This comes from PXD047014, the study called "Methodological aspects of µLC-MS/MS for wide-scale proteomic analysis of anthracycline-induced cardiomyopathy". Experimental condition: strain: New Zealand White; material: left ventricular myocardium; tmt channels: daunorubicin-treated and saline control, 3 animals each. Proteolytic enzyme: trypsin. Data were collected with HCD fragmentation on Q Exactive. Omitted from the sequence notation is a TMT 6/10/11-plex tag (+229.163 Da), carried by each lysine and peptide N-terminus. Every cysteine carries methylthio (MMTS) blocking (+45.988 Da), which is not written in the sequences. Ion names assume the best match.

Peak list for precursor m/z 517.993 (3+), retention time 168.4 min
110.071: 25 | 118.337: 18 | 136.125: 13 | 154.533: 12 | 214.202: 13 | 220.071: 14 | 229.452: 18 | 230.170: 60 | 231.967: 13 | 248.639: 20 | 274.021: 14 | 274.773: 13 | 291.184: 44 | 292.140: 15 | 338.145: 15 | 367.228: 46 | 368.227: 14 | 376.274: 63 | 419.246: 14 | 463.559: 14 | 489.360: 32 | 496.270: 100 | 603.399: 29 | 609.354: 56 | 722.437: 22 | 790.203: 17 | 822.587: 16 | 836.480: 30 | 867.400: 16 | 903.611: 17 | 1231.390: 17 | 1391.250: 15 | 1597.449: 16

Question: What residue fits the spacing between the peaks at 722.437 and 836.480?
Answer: The residue matching the gap of 114.043 is asparagine (N), residue mass 114.043.

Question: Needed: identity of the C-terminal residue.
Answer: K, lysine.

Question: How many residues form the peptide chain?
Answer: It has 9 residues.

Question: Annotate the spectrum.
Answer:
imm(H): 110.071
tag ion: 230.170
b2^2+: 248.639
b1: 367.228
y1: 376.274
y2: 489.360
b2: 496.270
y3: 603.399
b3: 609.354
b4: 722.437
b5: 836.480

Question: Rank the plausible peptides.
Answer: HEIININLK
Confidence in the match: very strong, 99%

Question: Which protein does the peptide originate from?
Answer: Glutathione S-transferase omega (GSTO1, A0A5F9DQL3), residues 91 to 99.

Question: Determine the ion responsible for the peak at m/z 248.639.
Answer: m/z 248.639 is assigned as b2^2+, that is, the first 2 residues (HE), charge 2+.

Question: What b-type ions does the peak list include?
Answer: b1, b2, b3, b4 and b5.

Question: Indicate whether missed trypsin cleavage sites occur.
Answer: It has none.